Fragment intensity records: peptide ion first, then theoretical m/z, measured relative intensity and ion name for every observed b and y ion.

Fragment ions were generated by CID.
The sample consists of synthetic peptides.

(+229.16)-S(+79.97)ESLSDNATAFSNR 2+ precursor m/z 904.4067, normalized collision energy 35
289.162:40 <y2>;
376.194:220 <y3>;
397.169:70 <b1>;
498.231:10 <y9²⁺>;
523.262:170 <y4>;
526.211:110 <b2>;
541.747:10 <y10²⁺>;
594.299:200 <y5>;
613.243:30 <b3>;
695.347:180 <y6>;
726.327:70 <b4>;
766.384:130 <y7>;
813.359:70 <b5>;
880.427:1000 <y8>;
928.386:390 <b6>;
995.454:140 <y9>;
1042.429:60 <b7>;
1082.486:440 <y10>;
1113.466:90 <b8>;
1195.570:170 <y11>;
1214.514:20 <b9>;
1282.602:240 <y12>;
1285.551:50 <b10>;
1411.645:160 <y13>;
1432.620:70 <b11>;
1519.651:30 <b12>;
1633.694:30 <b13>

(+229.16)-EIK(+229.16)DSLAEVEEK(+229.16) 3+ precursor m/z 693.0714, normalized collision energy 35
359.213:50 <b1>;
376.276:130 <y1>;
415.281:30 <b3²⁺>;
472.794:1000 <b4²⁺>;
505.318:180 <y2>;
516.310:140 <b5²⁺>;
572.853:290 <b6²⁺>;
608.371:370 <b7²⁺>;
634.361:320 <y3>;
672.892:50 <b8²⁺>;
722.427:200 <b9²⁺>;
733.429:230 <y4>;
786.948:250 <b10²⁺>;
803.459:50 <y10²⁺>;
860.001:60 <y11²⁺>;
862.472:140 <y5>;
933.509:140 <y6>;
944.582:30 <b4>;
1046.593:30 <y7>;
1133.625:230 <y8>;
1144.698:10 <b6>;
1215.735:10 <b7>;
1248.652:20 <y9>;
1344.777:20 <b8>

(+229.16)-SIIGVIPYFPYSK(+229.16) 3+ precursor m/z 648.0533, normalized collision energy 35
313.689:10 <y3²⁺>;
362.216:280 <y4²⁺>;
376.276:150 <y1>;
430.286:10 <b2>;
435.750:70 <y5²⁺>;
463.308:100 <y2>;
517.281:20 <y6²⁺>;
543.370:20 <b3>;
565.808:1000 <y7²⁺>;
600.392:80 <b4>;
622.350:80 <y8²⁺>;
626.371:190 <y3>;
699.460:170 <b5>;
700.395:80 <y10²⁺>;
723.424:670 <y4>;
812.544:710 <b6>;
813.479:300 <y12²⁺>;
870.492:50 <y5>;
1072.660:100 <b8>;
1130.608:70 <y7>;
1219.729:100 <b9>

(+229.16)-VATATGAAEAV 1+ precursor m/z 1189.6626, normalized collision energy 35
400.276:40 <b2>;
501.323:100 <b3>;
572.361:160 <b4>;
673.408:200 <b5>;
730.430:210 <b6>;
801.467:470 <b7>;
861.431:10 <y10>;
872.504:470 <b8>;
1001.547:1000 <b9>;
1072.584:880 <b10>

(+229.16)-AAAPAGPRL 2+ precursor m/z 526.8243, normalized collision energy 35
301.207:400 <b1>;
372.244:470 <b2>;
385.256:50 <y3>;
442.277:110 <y4>;
443.282:1000 <b3>;
461.277:980 <b8²⁺>;
540.334:70 <b4>;
610.367:730 <y6>;
611.371:970 <b5>;
668.393:1000 <b6>;
681.404:370 <y7>;
752.441:680 <y8>;
765.446:20 <b7>

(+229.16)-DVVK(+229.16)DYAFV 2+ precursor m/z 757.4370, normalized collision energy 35
345.197:70 <b1>;
444.266:50 <b2>;
450.800:60 <b4²⁺>;
499.255:10 <y4>;
508.313:1000 <b5²⁺>;
543.334:50 <b3>;
589.845:300 <b6²⁺>;
625.363:700 <b7²⁺>;
698.897:630 <b8²⁺>;
900.592:10 <b4>;
971.540:40 <y6>;
1015.619:20 <b5>;
1070.608:40 <y7>;
1169.677:50 <y8>;
1249.719:20 <b7>

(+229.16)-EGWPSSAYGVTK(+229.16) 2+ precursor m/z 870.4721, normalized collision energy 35
359.213:80 <b1>;
376.276:110 <y1>;
416.234:170 <b2>;
477.323:120 <y2>;
569.819:30 <y9²⁺>;
576.392:30 <y3>;
602.314:470 <b3>;
633.413:130 <y4>;
662.859:10 <y10²⁺>;
699.366:30 <b4>;
786.398:70 <b5>;
796.477:160 <y5>;
873.430:20 <b6>;
944.468:110 <b7>;
954.546:70 <y7>;
1041.578:80 <y8>;
1107.531:90 <b8>;
1138.631:1000 <y9>;
1164.552:60 <b9>;
1263.621:100 <b10>;
1324.710:60 <y10>;
1364.668:80 <b11>;
1381.731:170 <y11>